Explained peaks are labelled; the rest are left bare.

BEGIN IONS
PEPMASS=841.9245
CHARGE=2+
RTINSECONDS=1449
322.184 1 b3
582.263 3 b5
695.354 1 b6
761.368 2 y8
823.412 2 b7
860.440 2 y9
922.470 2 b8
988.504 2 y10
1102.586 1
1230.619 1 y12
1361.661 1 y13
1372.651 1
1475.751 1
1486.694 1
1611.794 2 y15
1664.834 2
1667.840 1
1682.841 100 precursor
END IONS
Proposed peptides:
1. AHLMEIQVNGGSIADK (90%)
Mass error: -6.7 ppm | Intensity explained: 94% | Bond coverage: 7 of 15 | Precursor neutral mass: 1681.834 Da | Residues the ladder does not order: H2-L3, N9-K16

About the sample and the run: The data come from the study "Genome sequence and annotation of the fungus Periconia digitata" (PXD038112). In terms of species, the sample is from Periconia digitata. Mycelium ground in liquid nitrogen, sequential Tris/NaCl/urea/guanidine extraction, reduction, alkylation, trypsin digestion, C18 cleanup; nanoUHPLC timsTOF Pro PASEF DDA, Aurora C18 column, 57 min gradient. Recorded for this sample: strain: Y3 (CNCM I-4278); material: mycelium. Protein digestion was performed with trypsin. The mass spectrometer used for acquisition was timsTOF Pro.